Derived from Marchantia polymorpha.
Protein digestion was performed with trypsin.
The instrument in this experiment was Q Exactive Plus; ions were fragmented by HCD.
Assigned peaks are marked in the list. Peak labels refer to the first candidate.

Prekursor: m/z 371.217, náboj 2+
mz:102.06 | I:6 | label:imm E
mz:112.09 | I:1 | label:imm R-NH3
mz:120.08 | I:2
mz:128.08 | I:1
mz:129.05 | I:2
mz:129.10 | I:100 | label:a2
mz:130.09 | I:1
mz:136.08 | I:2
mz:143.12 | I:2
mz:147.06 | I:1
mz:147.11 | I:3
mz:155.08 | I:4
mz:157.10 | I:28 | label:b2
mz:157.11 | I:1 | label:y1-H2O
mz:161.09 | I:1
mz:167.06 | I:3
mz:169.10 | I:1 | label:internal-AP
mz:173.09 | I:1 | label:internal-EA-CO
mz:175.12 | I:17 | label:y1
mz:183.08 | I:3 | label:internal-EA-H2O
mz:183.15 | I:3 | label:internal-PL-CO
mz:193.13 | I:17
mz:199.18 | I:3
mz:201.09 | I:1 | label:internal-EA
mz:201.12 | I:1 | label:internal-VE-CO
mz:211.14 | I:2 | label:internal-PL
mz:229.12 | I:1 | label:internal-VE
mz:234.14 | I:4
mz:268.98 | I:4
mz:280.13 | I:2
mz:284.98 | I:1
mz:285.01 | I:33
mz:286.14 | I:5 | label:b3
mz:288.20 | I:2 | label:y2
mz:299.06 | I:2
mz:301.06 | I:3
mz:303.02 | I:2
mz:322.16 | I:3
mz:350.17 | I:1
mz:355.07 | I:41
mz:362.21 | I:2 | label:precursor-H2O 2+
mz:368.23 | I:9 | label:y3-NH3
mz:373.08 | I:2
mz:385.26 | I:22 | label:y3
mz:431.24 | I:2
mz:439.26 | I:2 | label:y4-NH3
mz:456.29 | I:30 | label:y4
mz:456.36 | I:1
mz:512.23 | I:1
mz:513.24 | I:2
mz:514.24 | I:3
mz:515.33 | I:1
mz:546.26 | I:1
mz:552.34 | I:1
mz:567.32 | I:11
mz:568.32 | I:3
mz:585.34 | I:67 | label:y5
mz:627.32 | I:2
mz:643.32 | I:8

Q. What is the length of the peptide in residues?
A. It has 7 residues.

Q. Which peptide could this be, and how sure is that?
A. GVEAPLR, secure

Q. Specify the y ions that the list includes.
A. y1, y2, y3, y4 and y5.

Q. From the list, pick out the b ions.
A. b2 and b3.

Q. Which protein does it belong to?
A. HECT-type E3 ubiquitin transferase (Mp_4g21620, A0AAF6BCC7), residues 8 to 14.